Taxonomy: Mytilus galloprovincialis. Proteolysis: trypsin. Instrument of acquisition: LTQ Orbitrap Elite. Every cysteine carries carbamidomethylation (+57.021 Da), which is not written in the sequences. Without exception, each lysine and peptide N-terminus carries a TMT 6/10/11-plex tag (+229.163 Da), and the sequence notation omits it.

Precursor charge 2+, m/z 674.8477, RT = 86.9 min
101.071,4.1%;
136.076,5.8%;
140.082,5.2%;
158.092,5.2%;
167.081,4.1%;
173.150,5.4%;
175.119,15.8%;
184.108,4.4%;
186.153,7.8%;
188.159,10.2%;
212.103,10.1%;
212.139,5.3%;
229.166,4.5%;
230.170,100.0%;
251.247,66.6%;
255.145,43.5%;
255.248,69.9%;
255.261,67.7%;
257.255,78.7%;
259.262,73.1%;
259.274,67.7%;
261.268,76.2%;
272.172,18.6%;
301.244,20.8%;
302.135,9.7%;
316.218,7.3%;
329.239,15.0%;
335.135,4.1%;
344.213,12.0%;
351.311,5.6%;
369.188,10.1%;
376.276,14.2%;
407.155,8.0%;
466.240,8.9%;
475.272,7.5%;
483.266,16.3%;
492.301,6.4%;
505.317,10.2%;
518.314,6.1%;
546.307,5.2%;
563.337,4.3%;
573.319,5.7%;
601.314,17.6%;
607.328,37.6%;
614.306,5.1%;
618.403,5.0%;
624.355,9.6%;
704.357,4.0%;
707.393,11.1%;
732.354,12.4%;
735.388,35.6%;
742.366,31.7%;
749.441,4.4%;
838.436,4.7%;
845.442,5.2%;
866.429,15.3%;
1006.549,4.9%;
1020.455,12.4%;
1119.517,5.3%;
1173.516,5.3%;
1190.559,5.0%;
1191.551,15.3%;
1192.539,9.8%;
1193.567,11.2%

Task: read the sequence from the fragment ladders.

The precursor at m/z 674.8477 with charge 2+ has a neutral mass of 1347.681 Da.

y ions read from the C-terminal end; the starting point is water plus a proton (19.018):
y1 175.119: +156.101 = R
y2 272.172: +97.053 = P
y4 483.266: +211.094 = perhaps N + P (order unknown)
y5 614.306: +131.040 = M
y6 742.366: +128.060 = Q
y8 1020.455: +278.089 = perhaps D + Y, or F + M, or M + M(+15.99) (order unknown)
Taking the last y ion from MH+ leaves 328.23 = V with the terminal +229.16

b series, N-terminal residue first, counted from a proton (1.007):
b1 329.239: +328.232 = V with the terminal +229.16
b2 492.301: +163.062 = Y
b3 607.328: +115.027 = D
b4 735.388: +128.060 = Q
b5 866.429: +131.041 = M

From these steps alone: VYDQM[gap 211.094]PR.

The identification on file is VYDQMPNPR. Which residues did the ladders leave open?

211.094: PN, 211.096 by calculation
Whole peptide: calculated 1347.681 Da, measured 1347.681.

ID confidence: 0.99
Fragment ions:
mz,ion
175.12,y(1)
272.17,y(2)
483.27,y(4)
614.31,y(5)
742.37,y(6)
1020.46,y(8)
329.24,b(1)
492.30,b(2)
607.33,b(3)
735.39,b(4)
866.43,b(5)
158.09,y(1)-NH3
255.15,y(2)-NH3
369.19,y(3)-NH3
466.24,y(4)-NH3
301.24,a(1)
707.39,a(4)
838.44,a(5)
407.16,int(YDQ)
101.07,Q immonium
136.08,Y immonium
230.17,tag ion
Probable co-eluting peptide: NAGEMIEK [z=2] - y(1) 376.28, y(2) 505.32, b(4) 601.31, y(3) 618.40, b(5) 732.35, y(4) 749.44, b(6) 845.44, y(7) 1006.55